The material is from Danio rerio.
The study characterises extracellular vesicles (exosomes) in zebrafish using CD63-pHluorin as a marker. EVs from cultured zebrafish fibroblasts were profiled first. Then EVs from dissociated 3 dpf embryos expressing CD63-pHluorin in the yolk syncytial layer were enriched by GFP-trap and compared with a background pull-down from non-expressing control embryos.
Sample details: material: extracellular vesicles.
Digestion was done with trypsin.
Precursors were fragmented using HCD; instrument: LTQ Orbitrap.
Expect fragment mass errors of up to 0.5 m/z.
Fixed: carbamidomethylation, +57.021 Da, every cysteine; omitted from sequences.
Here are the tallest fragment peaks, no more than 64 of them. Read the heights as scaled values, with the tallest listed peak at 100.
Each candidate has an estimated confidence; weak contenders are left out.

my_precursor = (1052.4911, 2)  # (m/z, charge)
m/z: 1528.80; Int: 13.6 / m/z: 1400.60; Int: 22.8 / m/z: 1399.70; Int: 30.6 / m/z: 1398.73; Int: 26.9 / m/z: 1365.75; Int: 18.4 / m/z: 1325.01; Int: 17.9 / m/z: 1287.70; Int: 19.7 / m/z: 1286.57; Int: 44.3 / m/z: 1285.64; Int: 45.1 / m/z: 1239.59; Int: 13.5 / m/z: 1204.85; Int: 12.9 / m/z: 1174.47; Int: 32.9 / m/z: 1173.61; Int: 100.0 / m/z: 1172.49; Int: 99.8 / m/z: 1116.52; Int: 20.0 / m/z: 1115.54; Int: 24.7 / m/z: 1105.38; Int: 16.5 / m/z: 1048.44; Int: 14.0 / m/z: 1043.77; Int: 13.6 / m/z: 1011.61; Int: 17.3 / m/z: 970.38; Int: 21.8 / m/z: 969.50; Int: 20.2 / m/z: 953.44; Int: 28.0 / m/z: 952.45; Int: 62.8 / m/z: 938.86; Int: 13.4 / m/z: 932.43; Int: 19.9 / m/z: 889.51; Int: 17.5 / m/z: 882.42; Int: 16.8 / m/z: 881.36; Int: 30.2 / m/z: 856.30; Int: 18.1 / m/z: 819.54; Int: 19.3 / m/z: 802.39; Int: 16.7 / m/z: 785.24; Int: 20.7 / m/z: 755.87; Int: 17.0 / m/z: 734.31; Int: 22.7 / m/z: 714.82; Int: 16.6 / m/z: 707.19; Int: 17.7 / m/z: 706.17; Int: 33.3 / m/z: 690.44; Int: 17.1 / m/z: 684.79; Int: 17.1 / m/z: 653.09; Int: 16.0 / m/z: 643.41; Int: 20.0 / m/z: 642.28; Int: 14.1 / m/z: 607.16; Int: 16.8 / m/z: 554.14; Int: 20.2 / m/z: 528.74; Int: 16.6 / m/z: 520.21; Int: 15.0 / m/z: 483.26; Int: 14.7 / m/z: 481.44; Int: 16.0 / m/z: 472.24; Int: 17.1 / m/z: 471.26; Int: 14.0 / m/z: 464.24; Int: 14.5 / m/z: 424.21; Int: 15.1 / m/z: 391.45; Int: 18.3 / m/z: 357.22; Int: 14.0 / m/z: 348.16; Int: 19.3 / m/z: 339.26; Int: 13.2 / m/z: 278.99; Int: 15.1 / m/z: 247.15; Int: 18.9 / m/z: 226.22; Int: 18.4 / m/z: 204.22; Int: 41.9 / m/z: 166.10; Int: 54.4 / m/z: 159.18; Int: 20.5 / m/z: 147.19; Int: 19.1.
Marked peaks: y1 = 147.19; y2 = 204.22; b2 = 247.15; b3 = 348.16; y4 = 464.24; y11 2+ = 643.41; b6 = 706.17; b6 13C = 707.19; b7-NH3 = 802.39; y7 = 881.36; y7 13C = 882.42; b8 = 932.43; y8 = 952.45; y8 13C = 953.44; precursor-H2O 2+ = 1043.77; y9 = 1115.54; y9 13C = 1116.52; y10 = 1172.49; y11 = 1285.64; y11 13C = 1286.57; y12 = 1398.73
Best candidate: VM(+15.99)TDNELLGYACEQFLGK (confident)
Formula: C91H142N22O31S2; Theoretical neutral mass: 2102.9653 Da; Matched intensity: 42%; Bond coverage: 11 of 17; Protein: Flotillin-2a (flot2a, Q98TZ8); Position in protein: 77-94; Protein's organism: Danio rerio